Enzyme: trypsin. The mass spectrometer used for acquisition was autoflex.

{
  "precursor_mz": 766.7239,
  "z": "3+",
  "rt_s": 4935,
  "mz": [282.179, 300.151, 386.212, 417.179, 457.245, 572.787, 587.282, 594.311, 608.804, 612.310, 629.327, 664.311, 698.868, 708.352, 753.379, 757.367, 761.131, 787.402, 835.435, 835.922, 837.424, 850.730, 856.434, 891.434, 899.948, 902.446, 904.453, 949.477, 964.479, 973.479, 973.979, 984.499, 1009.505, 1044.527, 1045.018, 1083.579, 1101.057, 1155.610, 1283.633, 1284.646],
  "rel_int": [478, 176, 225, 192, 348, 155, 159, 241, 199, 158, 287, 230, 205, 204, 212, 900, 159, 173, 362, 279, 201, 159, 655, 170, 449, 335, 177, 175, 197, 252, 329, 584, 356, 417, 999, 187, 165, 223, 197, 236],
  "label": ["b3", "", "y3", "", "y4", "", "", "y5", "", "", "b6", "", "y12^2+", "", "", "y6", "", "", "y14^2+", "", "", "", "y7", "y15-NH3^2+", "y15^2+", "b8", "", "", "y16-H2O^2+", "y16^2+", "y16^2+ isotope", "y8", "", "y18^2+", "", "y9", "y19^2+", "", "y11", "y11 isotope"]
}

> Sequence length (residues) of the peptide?
The peptide has 20 residues.

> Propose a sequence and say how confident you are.
1. PLAAFEC[Carbamidomethyl]LIEAVQVYHANPR (almost certain, 99%)

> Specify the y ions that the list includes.
y3, y4, y5, y6, y7, y8, y9, y11, y12, y14, y15, y16, y18 and y19.

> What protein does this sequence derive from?
CCR4-NOT transcription complex subunit 10 (CNOT10, Q9H9A5), residues 371 to 390.

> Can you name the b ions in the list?
b3, b6 and b8.

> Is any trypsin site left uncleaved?
No missed cleavages.